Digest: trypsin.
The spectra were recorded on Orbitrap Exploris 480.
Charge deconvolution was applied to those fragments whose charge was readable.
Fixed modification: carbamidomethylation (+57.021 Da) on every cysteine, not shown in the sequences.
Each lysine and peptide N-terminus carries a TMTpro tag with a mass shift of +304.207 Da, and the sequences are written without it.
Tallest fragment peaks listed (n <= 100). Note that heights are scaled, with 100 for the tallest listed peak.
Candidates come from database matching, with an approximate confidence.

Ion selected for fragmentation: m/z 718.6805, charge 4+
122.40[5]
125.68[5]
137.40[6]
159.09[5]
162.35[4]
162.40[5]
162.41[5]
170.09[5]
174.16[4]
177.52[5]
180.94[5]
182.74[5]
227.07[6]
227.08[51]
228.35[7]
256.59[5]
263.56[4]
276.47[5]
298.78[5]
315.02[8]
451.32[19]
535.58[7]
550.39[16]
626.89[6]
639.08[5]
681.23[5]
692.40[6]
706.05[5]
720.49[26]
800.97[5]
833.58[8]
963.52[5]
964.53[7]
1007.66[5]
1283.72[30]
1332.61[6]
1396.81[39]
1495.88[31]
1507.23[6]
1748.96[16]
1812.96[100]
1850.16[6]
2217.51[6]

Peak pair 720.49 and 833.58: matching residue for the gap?
The residue matching the gap of 113.09 is leucine or isoleucine (L/I), residue mass 113.08.

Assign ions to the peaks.
| m/z | ion |
|---|---|
| 451.32 | y(1) |
| 550.39 | y(2) |
| 720.49 | y(4) |
| 833.58 | y(5) |
| 1283.72 | b(7) |
| 1396.81 | b(8) |
| 1495.88 | b(9) |
| 1812.96 | b(12) |
| 963.52 | b(13) 2+ |
| 1748.96 | b(12)-CH4SO |

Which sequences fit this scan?
KVM[Oxidation]DAGGLVSDDIIIGLVK
Reliability: confident, 99%

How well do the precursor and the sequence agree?
Expected m/z 718.6816; deviation -1.5 ppm.

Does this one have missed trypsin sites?
The sequence shows 1: after K1.